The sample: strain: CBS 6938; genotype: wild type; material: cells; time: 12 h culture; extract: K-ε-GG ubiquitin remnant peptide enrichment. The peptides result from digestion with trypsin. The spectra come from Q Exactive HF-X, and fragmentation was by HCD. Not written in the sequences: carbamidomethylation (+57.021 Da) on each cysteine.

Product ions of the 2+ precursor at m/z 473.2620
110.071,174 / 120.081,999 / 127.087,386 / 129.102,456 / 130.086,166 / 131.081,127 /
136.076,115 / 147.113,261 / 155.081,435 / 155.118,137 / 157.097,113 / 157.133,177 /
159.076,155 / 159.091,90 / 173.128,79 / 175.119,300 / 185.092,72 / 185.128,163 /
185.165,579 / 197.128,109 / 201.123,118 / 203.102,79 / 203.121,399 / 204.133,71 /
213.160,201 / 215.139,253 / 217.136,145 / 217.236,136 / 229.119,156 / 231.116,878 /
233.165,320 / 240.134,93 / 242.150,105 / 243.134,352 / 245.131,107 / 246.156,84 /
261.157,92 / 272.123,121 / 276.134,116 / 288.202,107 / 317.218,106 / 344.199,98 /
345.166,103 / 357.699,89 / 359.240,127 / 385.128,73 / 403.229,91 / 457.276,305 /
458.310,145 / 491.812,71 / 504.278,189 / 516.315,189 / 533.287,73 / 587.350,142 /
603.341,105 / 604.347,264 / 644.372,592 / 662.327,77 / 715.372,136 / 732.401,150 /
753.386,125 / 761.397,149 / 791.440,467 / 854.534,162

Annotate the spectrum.
imm. F (120.081); a2 (127.087); b2 (155.081); y1 (175.119); int. GAL (242.150); int. FGA (276.134); y3 (403.229); y4 (516.315); y5 (587.350); y6 (644.372); b8-H2O (753.386); y7 (791.440)

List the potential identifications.
1) GPFGALVER, high, 99%

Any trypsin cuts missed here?
Missed sites: 0.

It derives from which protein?
Ribosome biogenesis protein NOP53 (A0A0F7SPW4), residues 128 to 136.

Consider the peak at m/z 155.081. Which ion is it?
m/z 155.081 is due to b2, that is, the first 2 residues (GP), charge 1+.